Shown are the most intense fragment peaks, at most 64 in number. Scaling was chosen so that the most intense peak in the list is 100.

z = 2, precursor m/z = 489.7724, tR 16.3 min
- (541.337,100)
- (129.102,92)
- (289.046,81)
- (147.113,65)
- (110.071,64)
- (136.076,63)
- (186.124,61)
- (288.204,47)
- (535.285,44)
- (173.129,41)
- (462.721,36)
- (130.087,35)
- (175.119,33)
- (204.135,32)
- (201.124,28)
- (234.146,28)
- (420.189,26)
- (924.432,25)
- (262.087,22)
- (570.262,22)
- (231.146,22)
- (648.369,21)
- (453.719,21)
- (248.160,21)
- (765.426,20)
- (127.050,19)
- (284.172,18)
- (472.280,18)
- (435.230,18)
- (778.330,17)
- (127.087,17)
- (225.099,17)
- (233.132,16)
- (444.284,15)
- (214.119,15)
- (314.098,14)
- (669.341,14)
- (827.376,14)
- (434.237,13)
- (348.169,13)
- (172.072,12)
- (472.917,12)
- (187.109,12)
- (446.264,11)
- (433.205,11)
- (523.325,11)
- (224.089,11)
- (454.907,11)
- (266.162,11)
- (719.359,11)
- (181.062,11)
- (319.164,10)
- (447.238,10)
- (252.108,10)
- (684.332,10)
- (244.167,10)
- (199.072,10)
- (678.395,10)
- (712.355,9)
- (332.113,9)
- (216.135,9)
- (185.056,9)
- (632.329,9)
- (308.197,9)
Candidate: NVSHPPLSK
Estimated confidence: confident, 99%
Molecular formula: C43H71N13O13; Calculated monoisotopic mass: 977.5294 Da; Precursor mass error: +0.8 ppm; Share of listed intensity explained: 35%; Bond coverage: 6 of 8; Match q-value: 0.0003; Neutral mass: 977.530 Da
Assigned peaks:
- 110.071: immonium H
- 129.102: y(1)-H2O+
- 130.087: y(1)-NH3+
- 147.113: y(1)+
- 186.124: a(2)+
- 214.119: b(2)+
- 216.135: y(2)-H2O+
- 234.146: y(2)+
- 308.197: internal PPL
- 444.284: y(4)+
- 523.325: y(5)-H2O+
- 541.337: y(5)+
- 678.395: y(6)+
- 765.426: y(7)+

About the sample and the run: Derived from Drosophila melanogaster. Sample conditions: strain: Schneider 2 (S2) cells; material: cultured cells; medium: Sf-900II serum-free medium. Digestion was done with trypsin.